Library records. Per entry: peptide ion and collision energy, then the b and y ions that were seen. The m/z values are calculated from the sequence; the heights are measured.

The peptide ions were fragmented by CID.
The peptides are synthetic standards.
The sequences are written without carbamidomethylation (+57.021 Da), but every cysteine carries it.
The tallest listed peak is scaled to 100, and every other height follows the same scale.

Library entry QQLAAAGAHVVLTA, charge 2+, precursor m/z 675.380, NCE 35
304.187	8	y3
441.246	3	b4
474.257	4	b10 2+
502.324	2	y5
512.283	4	b5
523.791	9	b11 2+
580.333	33	b12 2+
583.320	7	b6
611.351	2	y13 2+
630.857	100	b13 2+
639.382	7	y6
640.341	7	b7
710.420	1	y7
711.378	3	b8
767.441	7	y8
838.478	6	y9
848.437	2	b9
909.515	4	y10
947.506	3	b10
1046.574	32	b11
1159.658	25	b12

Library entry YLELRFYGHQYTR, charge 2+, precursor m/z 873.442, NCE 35
277.155	2	b2
406.197	3	b3
439.230	2	y3
519.281	1	b4
567.289	4	y4
590.301	3	b9 2+
614.305	4	y9 2+
654.330	9	b10 2+
670.847	100	y10 2+
675.382	9	b5
704.347	8	y5
735.368	7	y11 2+
761.369	14	y6
786.386	3	b12 2+
791.910	1	y12 2+
822.451	3	b6
924.432	12	y7
985.514	5	b7
1042.536	6	b8
1071.501	28	y8
1179.595	11	b9
1307.653	5	b10
1470.716	2	b11
1571.764	3	b12

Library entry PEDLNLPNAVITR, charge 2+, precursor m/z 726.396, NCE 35
227.103	3	b2
276.167	2	y2
342.130	11	b3
389.251	8	y3
455.214	6	b4
488.319	6	y4
555.835	3	y10 2+
559.356	3	y5
569.257	8	b5
613.349	16	y11 2+
673.399	6	y6
677.870	5	y12 2+
682.341	41	b6
770.452	100	y7
883.536	21	y8
964.473	3	b9
997.579	24	y9
1063.542	5	b10
1110.663	5	y10
1176.626	3	b11
1225.690	10	y11

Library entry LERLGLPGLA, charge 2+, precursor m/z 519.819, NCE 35
203.139	3	y2
243.134	5	b2
260.160	4	y3
357.213	48	y4
390.242	4	b7 2+
399.235	2	b3
418.753	7	b8 2+
463.277	5	y9 2+
470.297	3	y5
475.295	100	b9 2+
569.341	3	b5
640.403	1	y7
682.425	53	b6
796.504	3	y8
836.499	4	b8

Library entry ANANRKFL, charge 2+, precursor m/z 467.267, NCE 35
186.087	9	b2
257.124	3	b3
279.170	22	y2
328.185	3	b6 2+
371.167	2	b4
374.727	23	y6 2+
401.720	100	b7 2+
407.265	3	y3
431.748	21	y7 2+
527.268	4	b5
563.366	2	y4
655.363	39	b6
677.409	8	y5
748.446	14	y6
802.432	1	b7

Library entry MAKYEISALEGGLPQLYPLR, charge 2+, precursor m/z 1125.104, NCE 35
385.256	13	y3
494.243	4	b4
548.319	17	y4
557.324	4	y10 2+
621.846	2	y11 2+
623.286	6	b5
625.808	2	b12 2+
661.403	9	y5
678.388	2	y12 2+
713.906	4	y13 2+
730.876	4	b14 2+
736.370	11	b6
757.422	4	y14 2+
789.462	4	y6
823.402	7	b7
851.448	4	b16 2+
878.486	4	y16 2+
886.515	100	y7
894.439	22	b8
932.979	6	b17 2+
960.017	7	y17 2+
981.506	19	b18 2+
999.599	13	y8
1007.523	22	b9
1024.065	11	y18 2+
1056.620	19	y9
1059.583	7	y19 2+
1113.641	48	y10
1136.566	7	b10
1193.587	11	b11
1242.684	39	y11
1250.609	9	b12
1355.768	30	y12
1363.693	61	b13
1426.805	15	y13
1513.837	31	y14
1588.804	6	b15
1626.921	13	y15
1701.888	15	b16
1755.964	6	y16
1864.951	30	b17
1919.027	4	y17

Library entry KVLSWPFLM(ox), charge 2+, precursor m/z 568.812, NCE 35
166.053	3	y1
279.137	7	y2
341.255	14	b3
426.206	3	y3
428.287	14	b4
486.289	1	b8 2+
523.258	100	y4
614.366	82	b5
709.338	19	y5
711.419	3	b6
796.370	18	y6
858.487	9	b7
909.454	4	y7
971.571	24	b8

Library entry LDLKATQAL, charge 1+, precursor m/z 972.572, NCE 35
342.202	3	b3
470.297	6	b4
503.282	2	y5
541.334	25	b5
631.377	12	y6
642.382	18	b6
744.461	100	y7
770.441	43	b7
841.478	85	b8
859.488	28	y8

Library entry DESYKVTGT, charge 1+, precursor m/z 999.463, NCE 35
332.109	2	b3
495.172	10	b4
505.298	11	y5
623.267	14	b5
668.361	5	y6
722.336	100	b6
755.393	12	y7
823.383	51	b7
880.405	36	b8
884.436	22	y8